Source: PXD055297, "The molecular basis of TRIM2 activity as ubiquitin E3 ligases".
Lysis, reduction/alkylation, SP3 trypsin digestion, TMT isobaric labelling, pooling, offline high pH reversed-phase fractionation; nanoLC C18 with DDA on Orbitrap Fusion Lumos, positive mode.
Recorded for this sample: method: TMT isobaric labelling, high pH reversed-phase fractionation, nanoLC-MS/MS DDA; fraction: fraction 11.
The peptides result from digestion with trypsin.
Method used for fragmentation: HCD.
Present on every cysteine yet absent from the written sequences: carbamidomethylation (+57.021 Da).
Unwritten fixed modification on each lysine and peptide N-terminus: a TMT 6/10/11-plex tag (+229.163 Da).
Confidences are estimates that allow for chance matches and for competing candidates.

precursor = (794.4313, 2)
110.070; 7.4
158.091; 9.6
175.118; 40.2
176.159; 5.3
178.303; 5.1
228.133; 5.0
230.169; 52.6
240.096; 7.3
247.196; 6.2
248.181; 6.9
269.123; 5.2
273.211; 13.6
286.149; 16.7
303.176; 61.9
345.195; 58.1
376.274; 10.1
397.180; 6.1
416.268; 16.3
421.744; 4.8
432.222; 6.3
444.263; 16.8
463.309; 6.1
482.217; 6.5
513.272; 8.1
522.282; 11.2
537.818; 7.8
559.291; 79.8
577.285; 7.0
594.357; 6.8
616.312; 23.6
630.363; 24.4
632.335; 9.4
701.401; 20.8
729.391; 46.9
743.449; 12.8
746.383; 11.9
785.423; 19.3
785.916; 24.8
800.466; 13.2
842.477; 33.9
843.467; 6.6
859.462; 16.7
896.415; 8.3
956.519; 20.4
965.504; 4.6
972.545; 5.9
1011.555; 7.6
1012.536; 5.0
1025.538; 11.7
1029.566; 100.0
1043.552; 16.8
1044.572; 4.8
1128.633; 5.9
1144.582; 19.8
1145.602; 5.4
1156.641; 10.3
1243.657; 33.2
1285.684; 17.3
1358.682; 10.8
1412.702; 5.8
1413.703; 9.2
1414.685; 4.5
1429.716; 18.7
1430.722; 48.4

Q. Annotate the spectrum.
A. 175.118 = y1+, 303.176 = y2+, 432.222 = y3+, 632.335 = y5+, 746.383 = y6+, 859.462 = y7+, 972.545 = y8+, 1029.566 = y9+, 1144.582 = y10+, 1243.657 = y11+, 345.195 = b1+, 444.263 = b2+, 559.291 = b3+, 616.312 = b4+, 729.391 = b5+, 842.477 = b6+, 956.519 = b7+, 1043.552 = b8+, 1156.641 = b9+, 1285.684 = b10+, 158.091 = y1-NH3+, 286.149 = y2-NH3+, 1011.555 = y9-H2O+, 1012.536 = y9-NH3+, 1025.538 = b8-H2O+, 416.268 = a2+, 701.401 = a5+, 785.423 = parent-H2O++, 785.916 = parent-NH3++, 228.133 = internal LN, 230.169 = whole tag

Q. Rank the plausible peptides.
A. DVDGLLNSLEQR
Confidence in the match: 0.99

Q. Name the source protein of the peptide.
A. A-kinase anchor protein 9 (Akap9, Q70FJ1, Mus musculus), residues 2949 to 2960.